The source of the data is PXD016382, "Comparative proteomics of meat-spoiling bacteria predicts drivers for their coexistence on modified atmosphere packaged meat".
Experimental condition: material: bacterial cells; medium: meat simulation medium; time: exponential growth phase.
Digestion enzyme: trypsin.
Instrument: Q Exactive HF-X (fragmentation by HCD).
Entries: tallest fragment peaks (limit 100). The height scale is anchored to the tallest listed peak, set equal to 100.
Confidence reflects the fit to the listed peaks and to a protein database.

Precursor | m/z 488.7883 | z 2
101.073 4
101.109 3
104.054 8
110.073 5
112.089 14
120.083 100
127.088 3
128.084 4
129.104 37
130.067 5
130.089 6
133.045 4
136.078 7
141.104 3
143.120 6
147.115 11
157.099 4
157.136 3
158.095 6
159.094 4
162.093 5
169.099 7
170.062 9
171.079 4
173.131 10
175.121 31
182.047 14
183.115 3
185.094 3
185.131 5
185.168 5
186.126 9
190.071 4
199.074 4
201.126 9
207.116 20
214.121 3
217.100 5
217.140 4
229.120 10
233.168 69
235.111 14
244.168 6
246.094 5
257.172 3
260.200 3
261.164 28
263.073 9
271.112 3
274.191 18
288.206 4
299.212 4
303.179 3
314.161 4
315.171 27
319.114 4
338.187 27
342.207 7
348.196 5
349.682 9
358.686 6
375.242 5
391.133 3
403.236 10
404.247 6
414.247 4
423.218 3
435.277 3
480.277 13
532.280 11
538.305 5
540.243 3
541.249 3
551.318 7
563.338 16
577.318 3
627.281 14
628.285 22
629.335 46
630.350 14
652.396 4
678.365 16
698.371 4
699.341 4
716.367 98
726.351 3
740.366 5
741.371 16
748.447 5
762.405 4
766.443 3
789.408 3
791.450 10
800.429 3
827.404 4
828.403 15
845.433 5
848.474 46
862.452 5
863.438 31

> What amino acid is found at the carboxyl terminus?
The residue is arginine (R).

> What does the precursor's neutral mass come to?
M = (m/z − 1.00728) × 2 = 975.562 Da.

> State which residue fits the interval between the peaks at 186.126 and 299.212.
Delta = 113.086; match: leucine or isoleucine (L/I) (residue mass 113.084).

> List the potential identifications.
KGIDQFIR
Confidence in the match: confident

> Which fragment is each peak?
F immonium 120.083; y7 848.474; y1 175.121; y5 678.365; y4 563.338; R-NH3 immonium 112.089; parent-NH3++ 480.277; y6 791.450; b2 186.126; b2-NH3 169.099; y1-NH3 158.095; Q immonium 101.073; b3 299.212; y2 288.206; y3 435.277; a1 101.109

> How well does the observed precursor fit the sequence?
The mass error is +12.2 ppm, as the calculated m/z is 488.7824.

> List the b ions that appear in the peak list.
b2 and b3.

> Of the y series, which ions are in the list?
y1, y2, y3, y4, y5, y6 and y7.